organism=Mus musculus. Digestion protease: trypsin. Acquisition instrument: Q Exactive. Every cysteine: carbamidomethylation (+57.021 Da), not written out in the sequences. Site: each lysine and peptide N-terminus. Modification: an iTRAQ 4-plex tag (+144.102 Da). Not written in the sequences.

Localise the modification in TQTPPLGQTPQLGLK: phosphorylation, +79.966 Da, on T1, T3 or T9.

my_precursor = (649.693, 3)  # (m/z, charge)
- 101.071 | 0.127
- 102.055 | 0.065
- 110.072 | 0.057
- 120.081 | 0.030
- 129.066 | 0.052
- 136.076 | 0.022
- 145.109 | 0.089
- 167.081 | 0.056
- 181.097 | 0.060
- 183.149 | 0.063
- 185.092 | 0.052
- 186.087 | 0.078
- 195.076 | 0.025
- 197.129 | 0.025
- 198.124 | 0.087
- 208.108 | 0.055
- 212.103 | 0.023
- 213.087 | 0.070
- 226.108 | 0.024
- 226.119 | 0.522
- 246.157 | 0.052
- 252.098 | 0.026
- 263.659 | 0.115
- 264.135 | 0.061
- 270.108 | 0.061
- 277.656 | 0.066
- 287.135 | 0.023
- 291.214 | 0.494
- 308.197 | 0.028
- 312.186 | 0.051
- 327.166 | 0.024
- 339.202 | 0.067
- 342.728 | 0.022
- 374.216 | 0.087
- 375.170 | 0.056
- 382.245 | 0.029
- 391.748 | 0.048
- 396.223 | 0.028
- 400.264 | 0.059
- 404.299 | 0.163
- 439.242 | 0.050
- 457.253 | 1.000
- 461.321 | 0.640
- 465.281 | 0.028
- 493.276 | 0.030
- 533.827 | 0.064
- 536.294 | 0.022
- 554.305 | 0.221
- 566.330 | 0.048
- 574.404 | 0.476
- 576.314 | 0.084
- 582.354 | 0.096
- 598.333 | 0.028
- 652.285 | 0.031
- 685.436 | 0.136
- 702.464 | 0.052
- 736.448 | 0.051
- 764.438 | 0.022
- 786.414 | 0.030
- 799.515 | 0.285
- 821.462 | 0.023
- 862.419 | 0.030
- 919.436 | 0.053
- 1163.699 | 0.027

T3 accounts for b1 at 246.157 and b2 at 374.216, which T1 cannot do. Localization to T3 is in line with b4 at 652.285, b6 at 862.419 and b7 at 919.436; localization to T9 is not. T3 bears the modification, and the peptide is TQT(ph)PPLGQTPQLGLK.

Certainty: 99%
Annotation: [(101.07, "Q immonium"), (145.11, "cleaved tag"), (186.09, "int(GQ)"), (198.12, "int(PQ-CO)"), (226.12, "int(PQ)"), (246.16, "b1"), (287.14, "int(GQT)"), (291.21, "y1"), (308.20, "int(PPL)"), (327.17, "int(QTP)"), (339.20, "int(PQL)"), (374.22, "b2"), (391.75, "y6-NH3++"), (396.22, "int(PLGQ)"), (400.26, "y6++"), (404.30, "y2"), (457.25, "b3-H3PO4"), (461.32, "y3"), (493.28, "int(PPLGQ)"), (554.31, "b4-H3PO4"), (574.40, "y4"), (652.29, "b4"), (685.44, "y5-NH3"), (702.46, "y5"), (764.44, "b6-H3PO4"), (799.52, "y6"), (821.46, "b7-H3PO4"), (862.42, "b6"), (919.44, "b7")]